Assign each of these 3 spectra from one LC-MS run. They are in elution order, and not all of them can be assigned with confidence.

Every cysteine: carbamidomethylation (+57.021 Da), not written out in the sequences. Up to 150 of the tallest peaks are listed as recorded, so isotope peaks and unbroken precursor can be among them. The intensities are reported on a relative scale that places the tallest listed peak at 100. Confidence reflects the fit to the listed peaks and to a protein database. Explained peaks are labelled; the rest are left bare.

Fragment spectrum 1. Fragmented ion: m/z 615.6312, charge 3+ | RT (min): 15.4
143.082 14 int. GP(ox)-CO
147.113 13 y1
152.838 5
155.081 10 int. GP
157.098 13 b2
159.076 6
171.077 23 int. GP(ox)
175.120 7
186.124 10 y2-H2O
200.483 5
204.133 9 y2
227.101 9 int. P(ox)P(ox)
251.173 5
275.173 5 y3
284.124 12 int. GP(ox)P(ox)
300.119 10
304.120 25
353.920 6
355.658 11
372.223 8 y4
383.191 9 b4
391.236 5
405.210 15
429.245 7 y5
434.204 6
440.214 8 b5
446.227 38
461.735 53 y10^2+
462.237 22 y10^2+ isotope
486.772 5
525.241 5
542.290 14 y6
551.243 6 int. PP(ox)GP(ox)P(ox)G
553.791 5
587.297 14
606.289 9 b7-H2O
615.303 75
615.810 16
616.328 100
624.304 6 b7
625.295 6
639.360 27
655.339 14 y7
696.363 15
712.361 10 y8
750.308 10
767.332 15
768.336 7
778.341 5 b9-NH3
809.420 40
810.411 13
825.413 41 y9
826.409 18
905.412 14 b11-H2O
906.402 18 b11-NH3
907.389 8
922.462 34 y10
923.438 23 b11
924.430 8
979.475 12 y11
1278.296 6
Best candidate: VGP(ox)P(ox)GPSGNAGPP(ox)GP(ox)P(ox)GPAGK, low, 55% or VGP(ox)P(ox)GPSGNAGP(ox)PGP(ox)P(ox)GPAGK, very low, 15% or VGPP(ox)GP(ox)SGNAGPP(ox)GP(ox)P(ox)GPAGK, very low, 10%
The peaks do not settle the modification site.

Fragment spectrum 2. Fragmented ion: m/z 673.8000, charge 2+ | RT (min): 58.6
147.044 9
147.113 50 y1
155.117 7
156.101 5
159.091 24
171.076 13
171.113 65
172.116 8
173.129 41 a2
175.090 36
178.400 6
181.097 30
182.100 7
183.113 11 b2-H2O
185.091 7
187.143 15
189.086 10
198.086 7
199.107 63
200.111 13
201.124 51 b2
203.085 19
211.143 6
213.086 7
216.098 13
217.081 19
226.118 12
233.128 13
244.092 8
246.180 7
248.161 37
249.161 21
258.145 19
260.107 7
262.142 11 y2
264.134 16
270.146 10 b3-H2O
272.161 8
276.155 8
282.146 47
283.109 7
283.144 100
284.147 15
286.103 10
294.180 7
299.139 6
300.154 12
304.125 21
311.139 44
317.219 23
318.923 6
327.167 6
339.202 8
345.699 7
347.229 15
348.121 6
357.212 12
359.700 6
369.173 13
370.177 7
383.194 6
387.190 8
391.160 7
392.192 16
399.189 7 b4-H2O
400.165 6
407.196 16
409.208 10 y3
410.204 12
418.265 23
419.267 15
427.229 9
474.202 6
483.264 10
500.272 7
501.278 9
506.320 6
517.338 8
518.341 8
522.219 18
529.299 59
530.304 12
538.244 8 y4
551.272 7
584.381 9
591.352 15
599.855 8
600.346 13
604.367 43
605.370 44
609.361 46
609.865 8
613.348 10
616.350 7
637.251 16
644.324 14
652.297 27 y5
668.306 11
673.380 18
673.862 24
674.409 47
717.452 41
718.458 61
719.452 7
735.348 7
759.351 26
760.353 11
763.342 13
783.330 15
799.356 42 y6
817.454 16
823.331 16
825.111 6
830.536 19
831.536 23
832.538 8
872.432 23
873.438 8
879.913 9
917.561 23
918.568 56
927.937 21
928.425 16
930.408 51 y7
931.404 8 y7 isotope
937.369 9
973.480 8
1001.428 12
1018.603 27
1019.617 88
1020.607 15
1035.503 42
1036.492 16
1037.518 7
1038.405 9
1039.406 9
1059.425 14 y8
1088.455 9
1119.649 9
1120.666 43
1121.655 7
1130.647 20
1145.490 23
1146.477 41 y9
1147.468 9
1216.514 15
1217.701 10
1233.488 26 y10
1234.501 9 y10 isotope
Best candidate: LSSEMFNEFDK, very high, 99%
Calculated monoisotopic mass: 1345.5860 Da | Order taken from the database: none

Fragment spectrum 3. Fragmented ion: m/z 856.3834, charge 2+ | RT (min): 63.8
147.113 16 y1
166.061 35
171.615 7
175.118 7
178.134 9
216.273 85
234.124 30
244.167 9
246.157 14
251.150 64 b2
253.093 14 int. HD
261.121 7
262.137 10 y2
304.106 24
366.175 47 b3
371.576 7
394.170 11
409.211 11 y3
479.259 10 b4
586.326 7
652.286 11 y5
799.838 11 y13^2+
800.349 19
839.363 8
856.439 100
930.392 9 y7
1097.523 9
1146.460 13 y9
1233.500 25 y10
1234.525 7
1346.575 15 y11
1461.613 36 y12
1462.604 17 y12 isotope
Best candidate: IHDLSSEMFNEFDK, very high, 99%
Calculated monoisotopic mass: 1710.7559 Da | Order taken from the database: S6-E7, M8-F9, N10-E11

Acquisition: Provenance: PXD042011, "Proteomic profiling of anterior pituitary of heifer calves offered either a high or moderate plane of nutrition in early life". This one is from Bos taurus. Experimental condition: material: anterior pituitary; time: 21 weeks of age. Peptides were generated by digestion with trypsin. Instrument: Q Exactive HF (fragmentation by HCD).